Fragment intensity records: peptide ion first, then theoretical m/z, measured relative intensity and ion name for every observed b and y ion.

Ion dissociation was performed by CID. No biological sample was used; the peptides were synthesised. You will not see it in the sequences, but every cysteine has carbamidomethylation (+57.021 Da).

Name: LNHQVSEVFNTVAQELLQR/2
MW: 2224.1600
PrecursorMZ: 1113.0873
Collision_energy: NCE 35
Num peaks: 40
365.19 7 b3
416.26 10 y3
493.25 13 b4
529.35 18 y4
592.32 35 b5
658.39 17 y5
659.86 3 y11^2
679.35 7 b6
684.85 3 b12^2
709.39 5 y12^2
720.37 3 b13^2
773.91 8 y13^2
786.45 22 y6
808.39 27 b7
848.92 3 b15^2
857.48 68 y7
905.46 2 b16^2
907.46 50 b8
956.55 25 y8
962.00 3 b17^2
999.52 100 y17^2
1026.03 8 b18^2
1054.53 45 b9
1056.55 18 y18^2
1057.60 35 y9
1168.57 13 b10
1171.64 48 y10
1269.62 8 b11
1318.71 85 y11
1368.69 20 b12
1417.78 38 y12
1439.73 15 b13
1546.82 22 y13
1567.79 10 b14
1633.85 52 y14
1696.83 5 b15
1732.92 22 y15
1809.91 12 b16
1860.98 10 y16
1923.00 8 b17

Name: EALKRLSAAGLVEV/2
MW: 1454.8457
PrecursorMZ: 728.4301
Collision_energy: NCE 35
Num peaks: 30
247.13 2 y2
314.17 3 b3
346.20 5 y3
399.75 5 b7^2
435.26 4 b8^2
442.27 3 b4
459.28 3 y4
470.78 7 b9^2
499.29 10 b10^2
516.30 3 y5
555.84 20 b11^2
571.85 6 y11^2
587.34 16 y6
598.37 13 b5
605.37 81 b12^2
628.39 12 y12^2
658.38 3 y7
663.91 15 y13^2
669.89 100 b13^2
711.45 20 b6
745.41 5 y8
798.48 14 b7
858.49 5 y9
869.52 20 b8
940.56 29 b9
997.58 11 b10
1014.59 10 y10
1110.66 29 b11
1142.69 4 y11
1209.73 21 b12

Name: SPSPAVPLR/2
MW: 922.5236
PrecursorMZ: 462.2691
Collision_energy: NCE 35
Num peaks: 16
175.12 5 y1
185.09 26 b2
242.67 1 y4^2
272.12 17 b3
326.71 55 y6^2
369.18 2 b4
370.23 100 y7^2
385.26 48 y3
418.75 15 y8^2
440.21 3 b5
484.32 28 y4
539.28 14 b6
555.36 22 y5
652.41 93 y6
739.45 33 y7
749.42 5 b8

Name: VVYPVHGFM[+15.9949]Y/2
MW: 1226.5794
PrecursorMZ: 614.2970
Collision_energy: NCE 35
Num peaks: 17
182.08 4 y1
199.14 14 b2
329.12 5 y2
362.21 14 b3
433.70 6 y7^2
515.23 100 y8^2
523.76 48 b9^2
533.21 4 y4
558.33 3 b5
564.76 2 y9^2
670.27 4 y5
695.39 3 b6
752.41 2 b7
866.39 57 y7
899.48 7 b8
1029.45 66 y8
1046.51 9 b9

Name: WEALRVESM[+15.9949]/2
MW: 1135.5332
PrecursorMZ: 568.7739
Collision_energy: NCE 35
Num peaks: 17
166.05 4 y1
253.09 32 y2
316.13 39 b2
382.13 2 y3
387.17 14 b3
411.21 2 y7^2
481.20 7 y4
486.25 4 b8^2
500.25 6 b4
637.30 24 y5
656.35 11 b5
750.38 20 y6
755.42 11 b6
821.42 100 y7
884.46 38 b7
950.46 8 y8
971.49 14 b8

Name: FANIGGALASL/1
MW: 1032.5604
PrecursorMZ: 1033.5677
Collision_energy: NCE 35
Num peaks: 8
531.31 2 y6
588.34 6 y7
631.32 6 b7
701.42 5 y8
744.40 20 b8
815.44 53 b9
886.50 7 y10
902.47 100 b10

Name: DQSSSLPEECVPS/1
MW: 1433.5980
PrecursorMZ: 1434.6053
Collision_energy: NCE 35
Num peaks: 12
618.27 2 b6
817.34 62 y7
844.37 2 b8
930.42 5 y8
973.41 6 b9
1017.46 3 y9
1104.49 3 y10
1133.44 8 b10
1191.52 4 y11
1232.51 100 b11
1319.58 2 y12
1329.56 3 b12

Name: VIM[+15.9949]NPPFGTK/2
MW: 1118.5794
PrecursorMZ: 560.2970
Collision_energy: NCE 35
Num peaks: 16
213.16 12 b2
248.16 2 y2
305.18 12 y3
360.20 27 b3
452.25 3 y4
454.22 100 y8^2
474.24 24 b4
510.76 26 y9^2
549.30 8 y5
571.29 1 b5
646.36 75 y6
760.40 69 y7
815.41 6 b7
872.43 1 b8
907.43 60 y8
973.48 3 b9

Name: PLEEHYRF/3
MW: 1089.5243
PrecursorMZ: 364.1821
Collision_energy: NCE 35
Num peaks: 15
166.09 8 y1
211.14 7 b2
243.13 4 y3^2
303.65 13 b5^2
311.66 13 y4^2
322.19 7 y2
340.19 9 b3
376.18 9 y5^2
440.70 18 y6^2
463.23 5 b7^2
469.23 4 b4
485.25 29 y3
497.24 100 y7^2
622.31 3 y4
751.35 3 y5

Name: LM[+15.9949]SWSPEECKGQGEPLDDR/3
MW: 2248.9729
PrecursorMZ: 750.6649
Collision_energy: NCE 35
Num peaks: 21
261.13 4 b2
290.15 5 y2
348.16 2 b3
534.24 2 b4
557.78 2 y10^2
615.31 10 y5
621.27 3 b5
637.79 5 y11^2
702.31 3 y12^2
725.31 2 b12^2
766.84 1 y13^2
801.37 5 y7
815.36 38 y14^2
818.34 4 b14^2
858.88 36 y15^2
951.92 19 y16^2
980.92 8 b17^2
986.45 14 y9
995.43 100 y17^2
1038.44 2 b18^2
1068.95 2 y18^2

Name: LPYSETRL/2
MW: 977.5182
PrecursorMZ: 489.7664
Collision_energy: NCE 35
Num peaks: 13
211.14 6 b2
288.20 1 y2
374.21 5 b3
384.70 12 y6^2
389.25 8 y3
424.22 13 b7^2
433.22 100 y7^2
461.24 3 b4
518.29 7 y4
590.28 2 b5
605.33 17 y5
768.39 25 y6
865.44 6 y7

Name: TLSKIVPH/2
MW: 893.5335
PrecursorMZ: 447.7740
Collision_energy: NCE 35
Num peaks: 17
156.08 22 y1
215.14 24 b2
215.64 15 b4^2
253.13 52 y2
297.19 2 y5^2
302.17 6 b3
340.71 70 y6^2
352.20 12 y3
370.24 1 b7^2
397.25 13 y7^2
430.27 13 b4
465.28 19 y4
543.35 12 b5
593.38 12 y5
642.42 42 b6
680.41 100 y6
739.47 24 b7

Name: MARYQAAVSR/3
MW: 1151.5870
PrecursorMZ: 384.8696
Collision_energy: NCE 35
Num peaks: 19
175.12 3 y1
181.11 2 y3^2
203.08 2 b2
216.63 3 y4^2
252.15 2 y5^2
262.15 12 y2
325.66 13 b5^2
359.19 3 b3
361.22 50 y3
396.69 10 b7^2
397.71 7 y7^2
432.26 28 y4
446.23 3 b8^2
475.76 14 y8^2
503.29 24 y5
511.28 100 y9^2
650.31 3 b5
721.35 4 b6
792.38 2 b7

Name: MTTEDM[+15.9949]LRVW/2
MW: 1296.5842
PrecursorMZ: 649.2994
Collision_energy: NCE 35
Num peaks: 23
205.10 34 y1
233.10 12 b2
304.17 51 y2
334.14 3 b3
418.21 3 y6^2
460.27 68 y3
463.19 9 b4
482.73 3 y7^2
497.72 33 b8^2
533.26 75 y8^2
547.25 80 b9^2
573.35 34 y4
578.21 16 b5
583.78 24 y9^2
720.39 34 y5
725.25 9 b6
835.41 53 y6
838.33 17 b7
964.46 26 y7
994.43 100 b8
1065.50 63 y8
1093.50 99 b9
1166.55 9 y9